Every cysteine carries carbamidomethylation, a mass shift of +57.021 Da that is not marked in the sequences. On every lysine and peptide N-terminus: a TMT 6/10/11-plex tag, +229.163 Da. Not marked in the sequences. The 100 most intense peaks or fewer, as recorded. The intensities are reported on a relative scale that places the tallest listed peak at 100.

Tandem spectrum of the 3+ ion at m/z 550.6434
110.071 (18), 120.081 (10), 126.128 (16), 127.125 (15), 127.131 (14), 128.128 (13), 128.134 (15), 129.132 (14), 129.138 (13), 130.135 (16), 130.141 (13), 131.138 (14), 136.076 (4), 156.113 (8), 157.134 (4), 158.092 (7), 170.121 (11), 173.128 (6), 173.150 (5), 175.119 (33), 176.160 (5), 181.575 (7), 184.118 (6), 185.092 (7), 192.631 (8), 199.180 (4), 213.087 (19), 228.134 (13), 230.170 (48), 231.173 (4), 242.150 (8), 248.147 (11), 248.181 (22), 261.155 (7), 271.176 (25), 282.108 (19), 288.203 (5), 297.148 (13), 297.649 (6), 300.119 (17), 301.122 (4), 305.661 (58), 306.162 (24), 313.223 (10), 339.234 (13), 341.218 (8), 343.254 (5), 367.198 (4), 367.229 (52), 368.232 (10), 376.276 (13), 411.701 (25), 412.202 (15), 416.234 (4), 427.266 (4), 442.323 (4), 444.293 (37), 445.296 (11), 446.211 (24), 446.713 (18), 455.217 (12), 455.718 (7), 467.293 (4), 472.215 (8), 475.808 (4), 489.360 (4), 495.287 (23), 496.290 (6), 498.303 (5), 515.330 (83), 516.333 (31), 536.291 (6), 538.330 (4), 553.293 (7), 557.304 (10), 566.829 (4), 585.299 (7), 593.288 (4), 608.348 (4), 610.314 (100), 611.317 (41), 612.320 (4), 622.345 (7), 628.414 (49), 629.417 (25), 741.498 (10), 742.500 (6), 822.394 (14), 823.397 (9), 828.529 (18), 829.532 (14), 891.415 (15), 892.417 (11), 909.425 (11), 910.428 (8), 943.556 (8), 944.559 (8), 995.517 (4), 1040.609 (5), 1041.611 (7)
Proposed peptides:
  HQDPDSLIAGVIR (prob. 0.99)
PTMs: only the fixed ones; Intensity explained: 85%; Protein's organism: Mus musculus
Matched peaks: 110.071 [imm. H]; 126.128 [tag reporter]; 127.125 [tag reporter]; 127.131 [tag reporter]; 128.128 [tag reporter]; 128.134 [tag reporter]; 129.132 [tag reporter]; 129.138 [tag reporter]; 130.135 [tag reporter]; 130.141 [tag reporter]; 131.138 [tag reporter]; 158.092 [y1-NH3]; 175.119 [y1]; 184.118 [b1++]; 185.092 [internal DP-CO]; 213.087 [internal DP]; 228.134 [internal AGV]; 230.170 [tag ion]; 231.173 [tag ion M+1]; 242.150 [internal IAG]; 248.147 [b2++]; 271.176 [y2-NH3]; 282.108 [internal PDS-H2O]; 288.203 [y2]; 297.148 [b3-NH3++]; 297.649 [b3-NH3++ M+1]; 300.119 [internal PDS]; 301.122 [internal PDS M+1]; 305.661 [b3++]; 306.162 [b3++ M+1]; 339.234 [a1]; 341.218 [internal IAGV]; 367.229 [b1]; 368.232 [b1 M+1]; 411.701 [b5++]; 412.202 [b5++ M+1]; 427.266 [y4-NH3]; 444.293 [y4]; 445.296 [y4 M+1]; 446.211 [b6-H2O++]; 446.713 [b6-H2O++ M+1]; 455.217 [b6++]; 455.718 [b6++ M+1]; 467.293 [a2]; 495.287 [b2]; 496.290 [b2 M+1]; 498.303 [y5-NH3]; 515.330 [y5]; 516.333 [y5 M+1]; 593.288 [b3-NH3]; 610.314 [b3]; 611.317 [b3 M+1]; 612.320 [b3 M+2]; 628.414 [y6]; 629.417 [y6 M+1]; 741.498 [y7]; 742.500 [y7 M+1]; 822.394 [b5]; 823.397 [b5 M+1]; 828.529 [y8]; 829.532 [y8 M+1]; 891.415 [b6-H2O]; 892.417 [b6-H2O M+1]; 909.425 [b6]; 910.428 [b6 M+1]; 943.556 [y9]; 944.559 [y9 M+1]; 1040.609 [y10]

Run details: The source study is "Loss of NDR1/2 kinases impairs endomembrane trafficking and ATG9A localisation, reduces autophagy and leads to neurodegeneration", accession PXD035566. In terms of species, the sample is from Mus musculus. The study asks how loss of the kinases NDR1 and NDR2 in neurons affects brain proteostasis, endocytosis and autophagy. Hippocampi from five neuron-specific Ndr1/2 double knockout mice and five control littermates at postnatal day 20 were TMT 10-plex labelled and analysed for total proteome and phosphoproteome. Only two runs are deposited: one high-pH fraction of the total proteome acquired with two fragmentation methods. The sample: strain: C57BL/6J background; material: hippocampus; time: postnatal day 20; extract: total proteome (phospho-enrichment flow-through), high-pH reversed-phase fraction; tmt mix: 5 control and 5 Ndr1/2 double knockout hippocampi; fraction: high-pH fraction 4. Protein cleavage by trypsin. Precursors were fragmented using HCD; instrument: Orbitrap Eclipse.